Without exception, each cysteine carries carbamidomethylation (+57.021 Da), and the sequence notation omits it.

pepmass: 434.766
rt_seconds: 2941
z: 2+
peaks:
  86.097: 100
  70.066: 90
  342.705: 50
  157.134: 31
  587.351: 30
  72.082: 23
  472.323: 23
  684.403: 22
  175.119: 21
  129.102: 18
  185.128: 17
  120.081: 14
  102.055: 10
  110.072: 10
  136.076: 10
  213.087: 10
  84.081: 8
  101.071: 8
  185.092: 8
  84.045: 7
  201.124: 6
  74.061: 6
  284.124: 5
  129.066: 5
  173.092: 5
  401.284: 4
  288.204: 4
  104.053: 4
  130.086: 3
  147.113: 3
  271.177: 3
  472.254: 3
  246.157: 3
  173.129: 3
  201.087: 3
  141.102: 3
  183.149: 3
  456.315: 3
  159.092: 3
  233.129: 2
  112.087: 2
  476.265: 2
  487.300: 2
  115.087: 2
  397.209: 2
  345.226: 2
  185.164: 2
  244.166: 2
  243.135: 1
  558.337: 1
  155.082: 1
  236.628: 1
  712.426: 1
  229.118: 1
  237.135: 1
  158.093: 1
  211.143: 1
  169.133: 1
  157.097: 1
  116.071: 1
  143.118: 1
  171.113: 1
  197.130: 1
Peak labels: 175.119 (y1) | 288.204 (y2) | 401.284 (y3) | 472.323 (y4) | 587.351 (y5) | 684.403 (y6) | 342.705 (y6^2) | 185.128 (b2) | 397.209 (b4) | 158.093 (y1-NH3) | 271.177 (y2-NH3) | 157.134 (a2) | 185.092 (PD-CO internal) | 213.087 (PD internal) | 284.124 (APD internal) | 70.066 (P immonium) | 86.097 (L/I immonium) | 112.087 (R-NH3 immonium)
Peptide: LAPDALLR 95%
Chemical formula: C39H69N11O11
Intensity explained: 68%
Bond coverage: 6 of 7
Protein: Uncharacterized protein TP-0789 domain-containing protein (MXAN_1606, Q1DBW5)
Protein positions: 31-38
Protein's organism: Myxococcus xanthus
Neutral mass: 867.517 Da
Stretches of unproven order: L1-A2

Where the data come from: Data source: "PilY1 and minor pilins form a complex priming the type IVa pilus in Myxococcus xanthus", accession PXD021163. The material is from Myxococcus xanthus DK 1622. Sample details: strain: DK1622 derivative. The protease used was trypsin. Run on Q Exactive.